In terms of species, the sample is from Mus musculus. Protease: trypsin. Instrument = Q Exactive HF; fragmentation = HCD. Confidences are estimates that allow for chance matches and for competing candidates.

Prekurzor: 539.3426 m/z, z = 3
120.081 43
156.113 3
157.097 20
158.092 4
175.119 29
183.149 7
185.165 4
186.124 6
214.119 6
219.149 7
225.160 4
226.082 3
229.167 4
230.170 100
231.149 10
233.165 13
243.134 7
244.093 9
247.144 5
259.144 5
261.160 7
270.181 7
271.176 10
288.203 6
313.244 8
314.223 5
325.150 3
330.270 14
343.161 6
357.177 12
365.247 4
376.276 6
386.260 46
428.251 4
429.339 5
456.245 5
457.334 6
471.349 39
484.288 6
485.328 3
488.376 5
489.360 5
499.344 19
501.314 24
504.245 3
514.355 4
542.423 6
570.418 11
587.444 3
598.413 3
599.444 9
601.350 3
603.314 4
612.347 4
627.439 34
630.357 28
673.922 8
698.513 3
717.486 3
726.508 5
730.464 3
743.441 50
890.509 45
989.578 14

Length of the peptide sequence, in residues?
12 amino acid residues.

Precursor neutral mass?
1615.006 Da [(m/z − 1.00728) × 3].

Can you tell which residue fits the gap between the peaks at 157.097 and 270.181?
Spacing 113.084 -> leucine or isoleucine (L/I), residue mass 113.084.

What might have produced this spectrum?
GVLK[+229.1629]VFLENVIR, 99%

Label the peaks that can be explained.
[(120.081, "imm. F"), (157.097, "b2"), (158.092, "y1-NH3"), (175.119, "y1"), (186.124, "int NV-CO"), (214.119, "int NV"), (219.149, "int VF-CO"), (226.082, "int EN-H2O"), (230.170, "intact tag"), (233.165, "int FL-CO"), (243.134, "int LE"), (244.093, "int EN"), (247.144, "int VF"), (261.160, "int FL"), (270.181, "b3"), (271.176, "y2-NH3"), (288.203, "y2"), (314.223, "b4²⁺"), (325.150, "int ENV-H2O"), (343.161, "int ENV"), (357.177, "int LEN"), (429.339, "int K[+229.1629]V-CO"), (456.245, "int LENV"), (457.334, "int K[+229.1629]V"), (471.349, "int LK[+229.1629]"), (484.288, "y4-NH3"), (501.314, "y4"), (504.245, "int FLEN"), (570.418, "int VLK[+229.1629]"), (599.444, "a4"), (612.347, "y5-H2O"), (627.439, "b4"), (630.357, "y5"), (673.922, "y9²⁺"), (698.513, "a5"), (717.486, "int LK[+229.1629]VF"), (726.508, "b5"), (730.464, "y10²⁺"), (743.441, "y6"), (890.509, "y7"), (989.578, "y8")]